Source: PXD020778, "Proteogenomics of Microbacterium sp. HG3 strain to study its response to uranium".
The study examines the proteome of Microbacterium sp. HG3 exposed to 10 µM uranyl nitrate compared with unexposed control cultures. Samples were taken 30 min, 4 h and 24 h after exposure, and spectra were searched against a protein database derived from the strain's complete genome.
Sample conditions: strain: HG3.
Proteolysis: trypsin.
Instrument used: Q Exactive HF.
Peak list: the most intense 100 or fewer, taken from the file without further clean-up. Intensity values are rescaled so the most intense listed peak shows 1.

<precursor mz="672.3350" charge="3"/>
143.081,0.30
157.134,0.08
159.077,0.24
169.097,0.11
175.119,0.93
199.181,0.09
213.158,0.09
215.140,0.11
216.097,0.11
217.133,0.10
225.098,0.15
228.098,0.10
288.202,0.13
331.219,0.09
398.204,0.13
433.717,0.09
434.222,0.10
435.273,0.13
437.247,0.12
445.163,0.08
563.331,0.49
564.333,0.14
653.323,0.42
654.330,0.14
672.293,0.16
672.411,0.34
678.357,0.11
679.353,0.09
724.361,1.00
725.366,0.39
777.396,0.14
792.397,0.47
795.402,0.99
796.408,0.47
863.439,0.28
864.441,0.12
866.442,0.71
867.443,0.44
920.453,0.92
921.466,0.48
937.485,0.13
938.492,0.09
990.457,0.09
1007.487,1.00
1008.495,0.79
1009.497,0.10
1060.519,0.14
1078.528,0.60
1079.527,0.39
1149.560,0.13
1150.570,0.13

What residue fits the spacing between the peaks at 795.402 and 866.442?
The peaks are 71.040 apart, matching alanine (A) with residue mass 71.037.

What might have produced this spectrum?
HSVLTDAAAAASGANDQFLR
Confidence: firm
Other possibilities: nothing close

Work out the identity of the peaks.
  175.12 y1
  288.20 y2
  435.27 y3
  563.33 y4
  678.36 y5
  792.40 y6
  863.44 y7
  920.45 y8
  1007.49 y9
  1078.53 y10
  1149.56 y11
  225.10 b2
  437.25 b4
  653.32 b6
  724.36 b7
  795.40 b8
  398.20 b8^2
  866.44 b9
  433.72 b9^2
  937.49 b10
  990.46 y9-NH3
  1060.52 y10-H2O
  777.40 b8-H2O
  143.08 AA internal
  159.08 AS internal
  213.16 VL internal
  215.14 LT internal
  216.10 ASG internal
  564.33 y4 13C
  654.33 b6 13C
  725.37 b7 13C
  796.41 b8 13C
  864.44 y7 13C
  867.44 b9 13C
  938.49 b10 13C
  1008.50 y9 13C
  1009.50 y9 13C2
  1079.53 y10 13C
  1150.57 y11 13C